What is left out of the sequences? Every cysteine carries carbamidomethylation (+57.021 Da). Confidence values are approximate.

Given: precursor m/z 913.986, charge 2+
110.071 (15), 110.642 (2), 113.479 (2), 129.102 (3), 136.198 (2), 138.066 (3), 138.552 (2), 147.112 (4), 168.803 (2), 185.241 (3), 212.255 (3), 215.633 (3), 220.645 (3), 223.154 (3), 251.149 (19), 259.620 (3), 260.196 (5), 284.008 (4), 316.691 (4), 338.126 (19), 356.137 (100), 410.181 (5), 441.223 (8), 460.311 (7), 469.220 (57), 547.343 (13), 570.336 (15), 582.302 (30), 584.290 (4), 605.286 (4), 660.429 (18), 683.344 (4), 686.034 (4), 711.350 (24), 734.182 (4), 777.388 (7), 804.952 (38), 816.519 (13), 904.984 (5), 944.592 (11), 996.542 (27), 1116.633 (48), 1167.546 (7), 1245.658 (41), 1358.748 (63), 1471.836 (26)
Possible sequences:
- SMHILEGDQGVISSLLK (confidence 99%)
Chemical formula: C79H135N21O26S; Share of listed intensity explained: 84%; Cleavages seen: 12 of 16; Protein: Putative RNA-binding protein 15B (RBM15B, Q8NDT2); Protein positions: 736-752; Species: Homo sapiens; Order not shown by the fragments: S1-M2, G7-D8, G10-V11, S14-L15
Peak assignments: 356.137 (b3), 1358.748 (y13), 469.220 (b4), 1116.633 (y11), 1245.658 (y12), 804.952 (y15++), 582.302 (b5), 1471.836 (y14), 711.350 (b6), 338.126 (b3-H2O), 251.149 (internal-HI), 660.429 (y6), 110.071 (immonium H), 547.343 (y5), 816.519 (y8), 944.592 (y9), 441.223 (a4), 460.311 (y4), 1167.546 (b11), 260.196 (y2), 904.984 (precursor-H2O++), 147.112 (y1), 129.102 (y1-H2O), 223.154 (internal-HI-CO)

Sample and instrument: Sample: Homo sapiens. The method of fragmentation was HCD.